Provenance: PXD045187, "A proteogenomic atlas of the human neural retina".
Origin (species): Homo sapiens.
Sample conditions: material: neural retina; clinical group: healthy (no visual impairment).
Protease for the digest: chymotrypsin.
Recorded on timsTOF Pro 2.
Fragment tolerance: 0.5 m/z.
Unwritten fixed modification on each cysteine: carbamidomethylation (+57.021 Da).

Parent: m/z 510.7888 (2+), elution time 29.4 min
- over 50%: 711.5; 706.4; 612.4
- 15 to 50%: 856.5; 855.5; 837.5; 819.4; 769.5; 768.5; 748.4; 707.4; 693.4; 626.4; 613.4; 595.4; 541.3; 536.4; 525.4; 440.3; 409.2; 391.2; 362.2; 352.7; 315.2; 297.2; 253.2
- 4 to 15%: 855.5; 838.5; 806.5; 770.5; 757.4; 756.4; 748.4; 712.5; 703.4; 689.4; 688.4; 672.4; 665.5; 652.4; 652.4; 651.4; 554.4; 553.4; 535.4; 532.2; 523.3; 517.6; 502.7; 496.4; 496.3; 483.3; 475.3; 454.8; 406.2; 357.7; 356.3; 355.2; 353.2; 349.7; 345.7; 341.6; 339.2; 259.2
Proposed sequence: SKVPSLVGSF
Est. probability: 99%
Lower-ranked matches: n/a
PTMs: none; Formula: C47H77N11O14; Precursor error: -2.1 ppm; Matched intensity: 50%; Bonds covered: 5 of 9; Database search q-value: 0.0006; Protein's organism: Homo sapiens; Measured neutral mass: 1019.563 Da
Explained peaks: 253.2: y2; 297.2: b3-H2O; 315.2: b3; 391.2: y4-H2O; 409.2: y4; 595.4: b6-NH3; 612.4: b6; 613.4: b6 M+1; 688.4: y7-H2O; 693.4: b7-H2O; 706.4: y7; 707.4: y7 M+1; 711.5: b7; 712.5: b7 M+1; 768.5: b8; 837.5: b9-H2O; 855.5: b9; 856.5: b9 M+1